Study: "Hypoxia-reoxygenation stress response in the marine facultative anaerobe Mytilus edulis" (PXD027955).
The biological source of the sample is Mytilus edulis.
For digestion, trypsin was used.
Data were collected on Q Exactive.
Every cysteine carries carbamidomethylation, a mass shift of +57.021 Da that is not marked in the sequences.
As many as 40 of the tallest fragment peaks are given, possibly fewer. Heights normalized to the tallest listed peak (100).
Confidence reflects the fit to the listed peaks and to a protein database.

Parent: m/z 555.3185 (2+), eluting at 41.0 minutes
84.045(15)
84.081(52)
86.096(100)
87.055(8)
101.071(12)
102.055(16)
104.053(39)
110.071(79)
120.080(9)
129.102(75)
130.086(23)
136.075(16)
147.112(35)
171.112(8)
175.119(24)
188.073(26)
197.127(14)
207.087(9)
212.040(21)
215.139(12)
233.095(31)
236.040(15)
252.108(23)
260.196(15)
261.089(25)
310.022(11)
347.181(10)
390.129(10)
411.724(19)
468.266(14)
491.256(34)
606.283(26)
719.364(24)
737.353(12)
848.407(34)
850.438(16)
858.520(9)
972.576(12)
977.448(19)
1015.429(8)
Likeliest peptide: KEDLLNHIK 0.55 / TIRATTGVYK 0.10
Another sequence also explains some of the peaks.
Neutral mass: 1108.622 Da
Marked peaks (best match): y1 (147.112); y2 (260.196); b7 (850.438); y1-H2O (129.102); y1-NH3 (130.086); imm. E-H2O (84.045); imm. K-NH3 (84.081); imm. L/I (86.096); imm. N (87.055); imm. E (102.055); imm. H (110.071)
Likely co-fragmented peptide: MEELDTNTR, charge 2, m/z 554.75; its peaks: y1 (175.119); b2 (261.089); y4 (491.256); y5 (606.283); y6 (719.364); y7 (848.407); y8 (977.448)